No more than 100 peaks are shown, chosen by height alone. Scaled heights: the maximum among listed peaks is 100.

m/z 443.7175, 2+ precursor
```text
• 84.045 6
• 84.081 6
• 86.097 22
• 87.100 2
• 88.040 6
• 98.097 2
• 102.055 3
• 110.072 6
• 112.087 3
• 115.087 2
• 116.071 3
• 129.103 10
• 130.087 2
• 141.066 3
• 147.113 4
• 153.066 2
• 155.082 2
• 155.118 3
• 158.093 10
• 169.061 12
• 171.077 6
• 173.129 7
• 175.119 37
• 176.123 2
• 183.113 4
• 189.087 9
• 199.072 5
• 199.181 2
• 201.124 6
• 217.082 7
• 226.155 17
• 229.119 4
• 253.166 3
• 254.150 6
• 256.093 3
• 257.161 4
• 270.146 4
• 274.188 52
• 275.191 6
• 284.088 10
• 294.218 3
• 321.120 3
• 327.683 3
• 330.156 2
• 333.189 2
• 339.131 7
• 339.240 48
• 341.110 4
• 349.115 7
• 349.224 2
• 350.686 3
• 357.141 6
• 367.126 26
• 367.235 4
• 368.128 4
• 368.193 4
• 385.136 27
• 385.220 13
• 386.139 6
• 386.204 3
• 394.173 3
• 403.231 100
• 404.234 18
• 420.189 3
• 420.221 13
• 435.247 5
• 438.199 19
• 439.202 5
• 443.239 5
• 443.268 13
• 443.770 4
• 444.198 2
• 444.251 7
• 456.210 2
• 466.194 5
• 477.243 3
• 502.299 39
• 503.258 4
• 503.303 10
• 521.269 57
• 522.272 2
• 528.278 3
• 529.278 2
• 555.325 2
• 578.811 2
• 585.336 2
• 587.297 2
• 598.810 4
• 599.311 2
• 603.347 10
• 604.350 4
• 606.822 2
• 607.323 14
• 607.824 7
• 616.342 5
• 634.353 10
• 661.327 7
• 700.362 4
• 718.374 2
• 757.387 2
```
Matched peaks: 403.231 y3 | 274.188 y2 | 502.299 y4 | 175.119 y1 | 385.136 b4 | 367.126 b4-H2O | 404.234 y3 isotope | 385.220 y3-H2O | 169.061 b2 | 503.303 y4 isotope | 603.347 y5 | 284.088 b3 | 158.093 y1-NH3 | 189.087 int DT-CO | 173.129 int TV-CO | 217.082 int DT | 88.040 immonium D | 84.045 a1 | 357.141 a4 | 275.191 y2 isotope | 201.124 int TV | 386.139 b4 isotope | 199.072 int DT-H2O | 466.194 b5-H2O | 368.128 b4-H2O isotope | 257.161 y2-NH3 | 700.362 y6-H2O | 604.350 y5 isotope | 229.119 int VE | 183.113 int TV-H2O | 141.066 a2 | 350.686 y6-H2O^2 | 102.055 immonium E | 256.093 a3 | 112.087 immonium R-NH3 | 386.204 y3-NH3 | 718.374 y6 | 176.123 y1 isotope | 757.387 y7-H2O | 585.336 y5-H2O
Peptide: [Glu->pyro-Glu]-EGDTVEVR
Probability: 99%
Chemical formula: C36H59N11O15 | Precursor error: +1.4 ppm | Intensity explained: 54% | Neutral mass: 885.420 Da

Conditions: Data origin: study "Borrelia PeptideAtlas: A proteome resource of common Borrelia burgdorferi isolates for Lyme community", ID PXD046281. The sample is from Borreliella burgdorferi. Sample conditions: run type: fraction series; strain: B31-5A4; extract: total proteome, high pH reversed-phase fractionation; fraction: fraction 3.